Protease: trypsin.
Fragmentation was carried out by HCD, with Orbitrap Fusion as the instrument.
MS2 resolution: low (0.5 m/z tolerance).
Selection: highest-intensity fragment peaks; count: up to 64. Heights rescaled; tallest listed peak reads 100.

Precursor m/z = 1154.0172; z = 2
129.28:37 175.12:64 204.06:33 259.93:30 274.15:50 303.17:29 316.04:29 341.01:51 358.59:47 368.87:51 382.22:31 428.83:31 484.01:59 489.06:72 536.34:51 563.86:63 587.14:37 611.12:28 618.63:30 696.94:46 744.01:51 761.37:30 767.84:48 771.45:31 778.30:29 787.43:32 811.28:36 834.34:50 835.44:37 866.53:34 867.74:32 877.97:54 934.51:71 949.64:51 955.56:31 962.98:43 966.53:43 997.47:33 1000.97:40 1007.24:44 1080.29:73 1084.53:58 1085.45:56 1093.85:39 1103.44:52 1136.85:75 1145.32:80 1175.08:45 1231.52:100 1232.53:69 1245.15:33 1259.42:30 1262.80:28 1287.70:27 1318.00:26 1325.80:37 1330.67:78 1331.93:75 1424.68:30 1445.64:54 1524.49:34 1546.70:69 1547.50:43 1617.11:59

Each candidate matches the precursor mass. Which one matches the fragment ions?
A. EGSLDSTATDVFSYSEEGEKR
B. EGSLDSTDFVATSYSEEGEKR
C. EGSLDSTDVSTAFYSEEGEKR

A fits best. Tally of matched b and y ions: 13 for A, 8 for B and 7 for C.

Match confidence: 0.99
Peak annotations: {"y1": 175.12, "b3": 274.15, "y2": 303.17, "b8": 761.37, "y7": 834.34, "y8": 997.47, "y9": 1084.53, "precursor-18^2+": 1145.32, "y10": 1231.52, "y10 isotope": 1232.53, "y11": 1330.67, "y12": 1445.64, "y13": 1546.70}